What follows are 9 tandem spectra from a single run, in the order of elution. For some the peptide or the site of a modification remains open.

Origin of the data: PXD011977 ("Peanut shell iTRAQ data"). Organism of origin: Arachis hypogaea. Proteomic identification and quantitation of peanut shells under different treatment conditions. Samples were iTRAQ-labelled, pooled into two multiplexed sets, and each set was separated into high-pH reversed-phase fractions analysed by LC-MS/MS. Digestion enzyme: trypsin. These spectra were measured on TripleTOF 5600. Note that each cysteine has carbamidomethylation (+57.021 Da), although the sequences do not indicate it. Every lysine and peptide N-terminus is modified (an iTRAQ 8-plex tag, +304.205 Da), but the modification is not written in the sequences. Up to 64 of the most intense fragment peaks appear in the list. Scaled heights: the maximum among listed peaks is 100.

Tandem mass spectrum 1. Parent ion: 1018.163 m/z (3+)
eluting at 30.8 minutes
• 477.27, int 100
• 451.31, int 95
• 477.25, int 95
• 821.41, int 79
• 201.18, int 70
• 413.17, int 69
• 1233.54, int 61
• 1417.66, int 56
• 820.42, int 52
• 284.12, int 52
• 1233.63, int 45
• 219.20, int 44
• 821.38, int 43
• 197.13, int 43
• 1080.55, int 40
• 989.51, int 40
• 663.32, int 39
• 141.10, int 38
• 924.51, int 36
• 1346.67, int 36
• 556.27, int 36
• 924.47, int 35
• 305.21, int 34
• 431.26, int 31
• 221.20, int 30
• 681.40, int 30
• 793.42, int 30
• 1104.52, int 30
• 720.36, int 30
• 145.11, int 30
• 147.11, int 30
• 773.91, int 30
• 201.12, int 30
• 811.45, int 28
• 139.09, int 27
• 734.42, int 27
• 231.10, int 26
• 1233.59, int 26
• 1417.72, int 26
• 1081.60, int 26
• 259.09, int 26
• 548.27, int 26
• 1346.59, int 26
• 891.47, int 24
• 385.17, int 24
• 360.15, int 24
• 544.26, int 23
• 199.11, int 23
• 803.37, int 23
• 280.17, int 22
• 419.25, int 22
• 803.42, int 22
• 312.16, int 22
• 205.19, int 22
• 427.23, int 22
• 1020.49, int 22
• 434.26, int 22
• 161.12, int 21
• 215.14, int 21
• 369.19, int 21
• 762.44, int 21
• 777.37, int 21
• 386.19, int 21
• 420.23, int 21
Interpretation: GN[Deamidated]WGTPADEIAPVTEEGVNETEK - 60%; else anything else - 40%
Interpreted peaks:
internal PAD 284.12
cleaved tag 305.21
internal TPAD 385.17
internal PADE 413.17
b2 477.27
internal PVTEE 556.27
y3 681.40
b4 720.36
y4-NH3 793.42
b5-H2O 803.42
b5 821.41
y5 924.51
b7 989.51
b8 1104.52
b9 1233.59
b10 1346.67
b11 1417.66

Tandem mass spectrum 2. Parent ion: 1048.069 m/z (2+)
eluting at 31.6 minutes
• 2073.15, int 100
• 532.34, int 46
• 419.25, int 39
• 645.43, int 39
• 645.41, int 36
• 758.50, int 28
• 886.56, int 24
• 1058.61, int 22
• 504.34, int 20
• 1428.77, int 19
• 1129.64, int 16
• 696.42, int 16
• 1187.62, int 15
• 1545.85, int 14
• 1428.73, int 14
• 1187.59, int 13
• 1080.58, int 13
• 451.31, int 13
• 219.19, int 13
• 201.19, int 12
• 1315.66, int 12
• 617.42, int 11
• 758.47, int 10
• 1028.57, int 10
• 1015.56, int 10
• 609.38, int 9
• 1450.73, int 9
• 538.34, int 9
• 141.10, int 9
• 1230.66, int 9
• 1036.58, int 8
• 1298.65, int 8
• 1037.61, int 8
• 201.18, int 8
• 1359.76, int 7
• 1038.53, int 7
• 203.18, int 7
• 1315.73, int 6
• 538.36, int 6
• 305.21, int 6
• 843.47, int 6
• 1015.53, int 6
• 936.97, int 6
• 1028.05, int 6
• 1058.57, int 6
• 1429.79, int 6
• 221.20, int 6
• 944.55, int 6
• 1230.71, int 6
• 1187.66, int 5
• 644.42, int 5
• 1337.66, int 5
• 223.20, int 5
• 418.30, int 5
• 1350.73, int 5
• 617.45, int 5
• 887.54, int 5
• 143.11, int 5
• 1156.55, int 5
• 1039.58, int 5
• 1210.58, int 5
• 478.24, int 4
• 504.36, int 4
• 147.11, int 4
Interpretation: NLILQGDATFSASK and a sodium ion in place of a proton (+21.982 Da), position not fixed by the fragments - 90%
Interpreted peaks:
b1 419.25
y1 451.31
a2 504.34
b2 532.34
y2 538.34
y3 609.38
a3 617.42
b3 645.43
y4 696.42
b4 758.50
y5 843.47
b5 886.56
y7 1015.56
prec-NH3++ 1039.58
b7 1080.58
y10 1337.66
y11 1450.73

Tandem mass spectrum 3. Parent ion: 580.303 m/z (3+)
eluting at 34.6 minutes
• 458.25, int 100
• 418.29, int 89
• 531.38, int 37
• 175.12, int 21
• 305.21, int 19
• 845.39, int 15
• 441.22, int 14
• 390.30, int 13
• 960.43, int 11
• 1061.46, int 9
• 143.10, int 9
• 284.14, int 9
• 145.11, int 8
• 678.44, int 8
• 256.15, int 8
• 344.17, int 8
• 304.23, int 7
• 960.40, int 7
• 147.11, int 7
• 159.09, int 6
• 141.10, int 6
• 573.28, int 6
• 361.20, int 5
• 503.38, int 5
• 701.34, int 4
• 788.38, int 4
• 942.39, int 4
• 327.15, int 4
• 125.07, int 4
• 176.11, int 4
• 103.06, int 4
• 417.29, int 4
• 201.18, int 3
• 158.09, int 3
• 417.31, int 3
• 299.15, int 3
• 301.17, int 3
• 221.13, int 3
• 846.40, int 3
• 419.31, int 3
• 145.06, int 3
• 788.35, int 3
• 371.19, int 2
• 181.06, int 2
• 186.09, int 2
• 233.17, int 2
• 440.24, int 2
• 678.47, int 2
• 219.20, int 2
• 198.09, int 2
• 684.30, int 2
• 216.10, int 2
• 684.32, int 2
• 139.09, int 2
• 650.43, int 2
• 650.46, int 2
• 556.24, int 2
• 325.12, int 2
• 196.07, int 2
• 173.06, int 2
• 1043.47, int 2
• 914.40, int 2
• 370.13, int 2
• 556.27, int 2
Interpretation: IIFTN[Deamidated]GSQDPWR - 90%
Interpreted peaks:
internal GS 145.06
y1-NH3 158.09
Imm-W 159.09
internal N[Deamidated]G 173.06
y1 175.12
internal SQ-H2O 198.09
internal SQ 216.10
internal PW-CO 256.15
internal PW 284.14
cleaved tag 305.21
y2-NH3 344.17
y2 361.20
a1 390.30
b1 418.29
y3-H2O 440.24
y3-NH3 441.22
y3 458.25
a2 503.38
b2 531.38
y4 573.28
a3 650.46
b3 678.44
y5-NH3 684.30
y5 701.34
y6 788.38
y7 845.39
y8-H2O 942.39
y8 960.43
y9-H2O 1043.47
y9 1061.46

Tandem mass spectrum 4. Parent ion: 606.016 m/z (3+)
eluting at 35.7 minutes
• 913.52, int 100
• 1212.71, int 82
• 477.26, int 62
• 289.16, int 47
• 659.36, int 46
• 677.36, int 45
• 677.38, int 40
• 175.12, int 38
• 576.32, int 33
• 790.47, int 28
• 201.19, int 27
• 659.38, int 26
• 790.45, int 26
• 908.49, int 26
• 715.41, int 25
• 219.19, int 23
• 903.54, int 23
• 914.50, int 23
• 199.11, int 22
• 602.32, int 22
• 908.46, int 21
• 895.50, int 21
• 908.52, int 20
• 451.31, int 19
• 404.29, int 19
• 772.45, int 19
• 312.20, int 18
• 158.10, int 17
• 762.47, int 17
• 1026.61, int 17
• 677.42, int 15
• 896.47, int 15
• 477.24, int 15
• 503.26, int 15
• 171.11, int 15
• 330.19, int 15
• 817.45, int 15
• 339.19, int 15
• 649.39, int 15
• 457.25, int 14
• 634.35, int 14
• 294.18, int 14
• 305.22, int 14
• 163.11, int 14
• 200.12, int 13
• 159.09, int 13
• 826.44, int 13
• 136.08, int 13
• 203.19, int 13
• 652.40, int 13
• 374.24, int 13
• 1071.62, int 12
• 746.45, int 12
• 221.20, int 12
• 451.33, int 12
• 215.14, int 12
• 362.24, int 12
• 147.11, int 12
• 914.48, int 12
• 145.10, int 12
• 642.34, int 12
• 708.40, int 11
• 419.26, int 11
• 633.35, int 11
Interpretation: GDVTILPTLVVN[Deamidated]NR - 95%; else GDVTILPTLVVNN[Deamidated]R - 5%
Interpreted peaks (top candidate):
y1-NH3 158.10
internal PT-CO 171.11
y1 175.12
internal PT 199.11
y2 289.16
internal LPT-H2O 294.18
internal LPT 312.20
b1 362.24
b2 477.26
y4 503.26
b3 576.32
y5 602.32
a4 649.39
b4-H2O 659.36
b4 677.38
y6 715.41
a5 762.47
b5-H2O 772.45
b5 790.47
y8-H2O 895.50
y8-NH3 896.47
b6 903.54
y8 913.52
y9 1026.61

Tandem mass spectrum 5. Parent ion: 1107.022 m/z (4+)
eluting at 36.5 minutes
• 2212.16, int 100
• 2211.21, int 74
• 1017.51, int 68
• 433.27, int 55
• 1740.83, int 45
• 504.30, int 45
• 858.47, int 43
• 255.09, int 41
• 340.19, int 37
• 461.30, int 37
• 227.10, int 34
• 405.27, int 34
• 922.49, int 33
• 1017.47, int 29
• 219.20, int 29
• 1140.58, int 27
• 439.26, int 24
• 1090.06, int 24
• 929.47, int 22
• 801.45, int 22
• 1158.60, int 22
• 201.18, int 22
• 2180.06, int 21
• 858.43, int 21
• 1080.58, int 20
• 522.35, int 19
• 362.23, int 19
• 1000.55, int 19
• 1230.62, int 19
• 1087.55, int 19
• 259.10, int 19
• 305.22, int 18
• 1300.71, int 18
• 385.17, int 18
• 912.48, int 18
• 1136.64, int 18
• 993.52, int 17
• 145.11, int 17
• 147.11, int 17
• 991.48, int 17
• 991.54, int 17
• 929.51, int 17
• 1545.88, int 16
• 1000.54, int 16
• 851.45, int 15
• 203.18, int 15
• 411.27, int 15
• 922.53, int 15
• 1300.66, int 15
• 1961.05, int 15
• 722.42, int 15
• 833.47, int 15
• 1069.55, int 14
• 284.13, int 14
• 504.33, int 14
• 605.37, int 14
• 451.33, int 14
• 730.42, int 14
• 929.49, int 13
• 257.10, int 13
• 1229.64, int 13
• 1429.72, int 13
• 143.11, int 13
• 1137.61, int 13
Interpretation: QAPEAGAASAAAQEENDDDVPELVPGETFESAAEEAKA selected as M+2 - 55%; else QAPEAGAASAAAQ[Deamidated]EENDDDVPELVPGETFESAAEEAKA selected as M+1 - 15%; else QAPEAGAASAAAQEEN[Deamidated]DDDVPELVPGETFESAAEEAKA selected as M+1 - 15%
Interpreted peaks (top candidate):
internal PGET 385.17
b1 433.27
b2 504.30
y2 522.35
b5 801.45
y5-H2O 833.47
b6 858.47
b7-NH3 912.48
y6 922.53
b7 929.49
b8 1000.54
b9-H2O 1069.55
y8 1080.58
y18++ 1090.06
b10-H2O 1140.58
b10 1158.60
b11 1229.64
b12 1300.66
y14 1740.83

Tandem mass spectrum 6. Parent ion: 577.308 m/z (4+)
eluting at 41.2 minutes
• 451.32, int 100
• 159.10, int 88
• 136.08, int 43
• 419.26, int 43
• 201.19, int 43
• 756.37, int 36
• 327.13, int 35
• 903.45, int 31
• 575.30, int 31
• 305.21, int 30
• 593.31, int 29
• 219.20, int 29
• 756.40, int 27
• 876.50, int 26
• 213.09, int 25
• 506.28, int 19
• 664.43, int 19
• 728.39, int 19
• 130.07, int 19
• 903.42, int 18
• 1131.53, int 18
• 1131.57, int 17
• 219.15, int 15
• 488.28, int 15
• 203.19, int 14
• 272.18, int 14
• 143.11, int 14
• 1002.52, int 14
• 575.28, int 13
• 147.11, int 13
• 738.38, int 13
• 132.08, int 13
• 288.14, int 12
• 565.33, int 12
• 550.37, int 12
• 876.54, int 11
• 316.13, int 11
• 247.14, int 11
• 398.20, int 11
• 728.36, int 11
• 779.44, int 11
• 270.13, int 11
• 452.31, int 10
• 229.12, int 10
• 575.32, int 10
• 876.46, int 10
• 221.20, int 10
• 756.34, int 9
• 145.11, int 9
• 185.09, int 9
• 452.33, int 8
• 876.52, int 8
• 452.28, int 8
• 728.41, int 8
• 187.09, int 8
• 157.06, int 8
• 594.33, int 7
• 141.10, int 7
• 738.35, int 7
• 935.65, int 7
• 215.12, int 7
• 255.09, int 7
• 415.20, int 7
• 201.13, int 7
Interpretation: NSSYFVEWIPN[Deamidated]NVK - 95%
Interpreted peaks:
Imm-Y 136.08
internal VEW 415.20
b1 419.26
y1 451.32
b2-H2O 488.28
b2 506.28
y2 550.37
a3 565.33
b3-H2O 575.30
b3 593.31
y3 664.43
a4 728.39
b4-H2O 738.38
b4 756.37
y4 779.44
y5 876.52
b5 903.45
b6 1002.52
b7 1131.57

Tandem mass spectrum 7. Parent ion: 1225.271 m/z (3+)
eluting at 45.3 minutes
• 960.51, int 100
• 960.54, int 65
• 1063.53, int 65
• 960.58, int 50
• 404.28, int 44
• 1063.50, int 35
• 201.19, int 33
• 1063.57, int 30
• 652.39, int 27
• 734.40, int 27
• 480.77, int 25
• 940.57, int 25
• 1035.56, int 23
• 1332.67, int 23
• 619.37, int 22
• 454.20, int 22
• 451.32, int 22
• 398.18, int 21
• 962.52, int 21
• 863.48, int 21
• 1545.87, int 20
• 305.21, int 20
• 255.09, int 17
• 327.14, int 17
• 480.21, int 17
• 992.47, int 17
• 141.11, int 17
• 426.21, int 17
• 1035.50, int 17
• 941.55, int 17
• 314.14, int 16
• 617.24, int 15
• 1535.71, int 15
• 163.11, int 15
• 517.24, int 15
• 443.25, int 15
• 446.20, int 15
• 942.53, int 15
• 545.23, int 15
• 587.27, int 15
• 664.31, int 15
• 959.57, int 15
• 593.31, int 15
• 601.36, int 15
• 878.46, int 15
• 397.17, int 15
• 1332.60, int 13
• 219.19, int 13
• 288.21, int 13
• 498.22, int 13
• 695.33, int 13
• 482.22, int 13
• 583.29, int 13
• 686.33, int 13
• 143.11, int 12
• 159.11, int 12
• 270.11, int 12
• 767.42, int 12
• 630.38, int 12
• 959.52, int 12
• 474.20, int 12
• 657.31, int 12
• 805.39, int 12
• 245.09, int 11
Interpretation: VSQN[Deamidated]GSNAPGDGFAFFIAPTDTTIPPNSGGK - 90%
Interpreted peaks:
internal PGD 270.11
cleaved tag 305.21
b1 404.28
y1 451.32
y7++ 480.77
internal PGDGFA 545.23
b3-H2O 601.36
b3 619.37
y4 652.39
b4 734.40
y6 863.48
b6 878.46
y7-H2O 942.53
y16++ 960.51
y7 960.54
b8 1063.53
y24-H2O++ 1332.67

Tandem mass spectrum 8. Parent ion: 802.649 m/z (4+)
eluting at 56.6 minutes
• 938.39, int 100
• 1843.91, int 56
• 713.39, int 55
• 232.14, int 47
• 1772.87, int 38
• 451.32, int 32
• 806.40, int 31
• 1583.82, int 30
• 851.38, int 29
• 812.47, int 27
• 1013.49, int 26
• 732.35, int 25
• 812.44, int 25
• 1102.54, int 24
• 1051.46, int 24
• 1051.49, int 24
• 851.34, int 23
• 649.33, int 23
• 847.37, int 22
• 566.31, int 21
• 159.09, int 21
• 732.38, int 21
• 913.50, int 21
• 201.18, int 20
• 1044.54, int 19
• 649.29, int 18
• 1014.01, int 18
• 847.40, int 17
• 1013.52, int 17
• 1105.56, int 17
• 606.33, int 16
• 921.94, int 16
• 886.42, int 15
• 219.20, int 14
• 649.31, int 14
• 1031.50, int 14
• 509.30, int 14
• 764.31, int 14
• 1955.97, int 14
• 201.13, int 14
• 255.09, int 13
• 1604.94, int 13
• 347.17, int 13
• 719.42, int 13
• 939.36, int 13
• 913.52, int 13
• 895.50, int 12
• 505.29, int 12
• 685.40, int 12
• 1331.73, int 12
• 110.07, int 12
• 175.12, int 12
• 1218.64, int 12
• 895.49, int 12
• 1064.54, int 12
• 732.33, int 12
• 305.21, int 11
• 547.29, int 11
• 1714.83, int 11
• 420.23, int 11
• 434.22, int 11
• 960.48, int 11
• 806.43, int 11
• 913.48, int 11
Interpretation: AETIAAEDILHDMGAISIISSDSQAMGR selected as M+1 - 99%
Interpreted peaks:
Imm-H 110.07
y1 175.12
y2 232.14
y4 434.22
b2 505.29
b3 606.33
y6 649.31
b4 719.42
y23+++ 806.40
y8 851.38
y9 938.39
y10 1051.49
b8 1105.56
b9 1218.64
b10 1331.73
b12 1583.82
b13 1714.83
b16 1955.97

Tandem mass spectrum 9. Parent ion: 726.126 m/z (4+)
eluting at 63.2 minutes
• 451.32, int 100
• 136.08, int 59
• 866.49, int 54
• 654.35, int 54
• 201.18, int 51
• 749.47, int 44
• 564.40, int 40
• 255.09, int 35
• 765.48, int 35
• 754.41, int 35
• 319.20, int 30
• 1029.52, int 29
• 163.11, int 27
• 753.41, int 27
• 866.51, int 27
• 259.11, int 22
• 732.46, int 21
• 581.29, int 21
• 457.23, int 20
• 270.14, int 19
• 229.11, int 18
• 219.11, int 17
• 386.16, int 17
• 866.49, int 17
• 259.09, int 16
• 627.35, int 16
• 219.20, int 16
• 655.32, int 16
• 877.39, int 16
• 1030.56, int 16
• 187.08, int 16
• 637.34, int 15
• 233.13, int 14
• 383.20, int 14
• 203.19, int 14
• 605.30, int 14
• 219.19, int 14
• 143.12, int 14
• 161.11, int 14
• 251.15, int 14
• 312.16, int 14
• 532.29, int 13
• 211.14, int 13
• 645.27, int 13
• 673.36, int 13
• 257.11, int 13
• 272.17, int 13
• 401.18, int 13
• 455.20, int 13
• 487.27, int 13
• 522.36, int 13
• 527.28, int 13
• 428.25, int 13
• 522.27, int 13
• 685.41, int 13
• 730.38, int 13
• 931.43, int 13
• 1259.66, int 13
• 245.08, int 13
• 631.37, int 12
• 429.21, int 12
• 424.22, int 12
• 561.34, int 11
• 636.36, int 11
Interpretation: GYEVLYM[Oxidation]VDAIDEYAVGQLK selected as M+1 - 85%; else anything else - 15%
Interpreted peaks:
Imm-Y 136.08
y1 451.32
y2 564.40
b3 654.35
y4-NH3 732.46
y4 749.47
b4 753.41
b5 866.49